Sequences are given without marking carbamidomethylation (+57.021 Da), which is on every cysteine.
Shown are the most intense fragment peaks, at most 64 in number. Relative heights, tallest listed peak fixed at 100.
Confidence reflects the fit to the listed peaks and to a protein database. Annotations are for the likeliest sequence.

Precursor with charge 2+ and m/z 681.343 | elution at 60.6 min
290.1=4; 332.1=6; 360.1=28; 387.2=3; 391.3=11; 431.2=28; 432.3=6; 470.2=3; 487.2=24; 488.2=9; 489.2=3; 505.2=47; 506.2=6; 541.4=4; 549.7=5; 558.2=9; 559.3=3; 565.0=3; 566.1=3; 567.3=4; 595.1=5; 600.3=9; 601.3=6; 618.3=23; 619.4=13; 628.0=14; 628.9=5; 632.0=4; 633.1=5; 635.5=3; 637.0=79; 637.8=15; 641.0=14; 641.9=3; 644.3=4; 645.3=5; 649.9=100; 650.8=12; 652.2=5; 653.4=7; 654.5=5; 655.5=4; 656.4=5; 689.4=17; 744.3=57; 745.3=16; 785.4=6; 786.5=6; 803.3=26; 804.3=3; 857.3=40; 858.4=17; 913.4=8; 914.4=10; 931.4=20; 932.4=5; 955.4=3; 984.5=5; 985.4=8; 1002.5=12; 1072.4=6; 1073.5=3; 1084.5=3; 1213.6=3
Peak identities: y(2) +DR = 290.1 | y(3) +T = 391.3 | y(4) +N = 505.2 | y(5) +I = 618.3 | y(6) +A = 689.4 | y(7) +N = 803.3 | y(8) +Q = 931.4 | y(9) +A = 1002.5 | y(10)++ +L = 558.2 | b(3) +[+27.9949]-AFL = 360.1 | b(4) +A = 431.2 | b(7) +QNA = 744.3 | b(8) +I = 857.3 | b(10) +NT = 1072.4 | y(4)-H2O = 487.2 | y(5)-H2O = 600.3 | y(7)-H2O = 785.4 | y(8)-H2O = 913.4 | y(8)-NH3 = 914.4 | y(9)-NH3 = 985.4 | a(3) = 332.1 | a(6) = 645.3 | b(4) 13C = 432.3 | y(4) 13C = 506.2 | b(7) 13C = 745.3 | y(7) 13C = 804.3 | b(8) 13C = 858.4 | y(8) 13C = 932.4 | b(10) 13C = 1073.5
Match: [+27.9949]-AFLAQNAINTDR, probability 90%
Monoisotopic mass: 1360.6735 Da; Explained intensity: 56%; Protein's organism: Trypanosoma cruzi; Residues the ladder does not order: A1-F2, D11-R12

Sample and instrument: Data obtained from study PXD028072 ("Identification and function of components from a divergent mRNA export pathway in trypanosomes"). Derived from Trypanosoma cruzi Dm28c. Conditions of this sample: strain: Dm28c; treatment: pull-down bait TcSub2. Protease used: trypsin. Measurements were performed with LTQ Orbitrap XL ETD as the instrument. Fragment m/z values are accurate only to about 0.5.